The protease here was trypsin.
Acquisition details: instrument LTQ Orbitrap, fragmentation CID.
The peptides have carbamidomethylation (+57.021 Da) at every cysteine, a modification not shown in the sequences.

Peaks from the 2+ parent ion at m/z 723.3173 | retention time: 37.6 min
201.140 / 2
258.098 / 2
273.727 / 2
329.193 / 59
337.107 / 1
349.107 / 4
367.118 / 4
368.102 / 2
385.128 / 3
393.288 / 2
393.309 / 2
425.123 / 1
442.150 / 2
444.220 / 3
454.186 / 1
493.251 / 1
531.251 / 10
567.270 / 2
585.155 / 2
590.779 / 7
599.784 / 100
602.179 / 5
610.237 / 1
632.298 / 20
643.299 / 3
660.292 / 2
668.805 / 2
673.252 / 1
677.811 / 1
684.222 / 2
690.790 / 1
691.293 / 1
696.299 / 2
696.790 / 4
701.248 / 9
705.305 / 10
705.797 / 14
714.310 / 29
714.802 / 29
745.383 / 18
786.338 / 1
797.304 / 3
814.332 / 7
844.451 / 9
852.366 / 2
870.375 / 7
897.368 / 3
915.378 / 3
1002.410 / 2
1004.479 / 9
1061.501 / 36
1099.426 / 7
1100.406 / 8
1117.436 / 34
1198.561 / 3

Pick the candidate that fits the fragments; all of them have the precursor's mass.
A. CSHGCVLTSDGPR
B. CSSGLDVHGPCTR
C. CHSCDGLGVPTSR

Answer: A (CSHGCVLTSDGPR). Count of matched b and y ions: 19 for A, 3 for B and 4 for C.

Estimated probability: 99%
Ions assigned: y(11)++ (599.784); y(3) (329.193); y(10) (1061.501); b(10) (1117.436); parent-NH3++ (714.802); parent-H2O++ (714.310); y(6) (632.298); y(7) (745.383); y(5) (531.251); b(6) (701.248); y(8) (844.451); y(9) (1004.479); b(7) (814.332); y(11)-H2O++ (590.779); b(10)-H2O (1099.426); b(5) (602.179); b(3)-H2O (367.118); b(3) (385.128); b(8) (915.378); y(11) (1198.561); y(4) (444.220); y(12)++ (643.299); b(8)-H2O (897.368); b(4) (442.150); b(9) (1002.410); a(6) (673.252); a(7) (786.338); internal HGCV (454.186)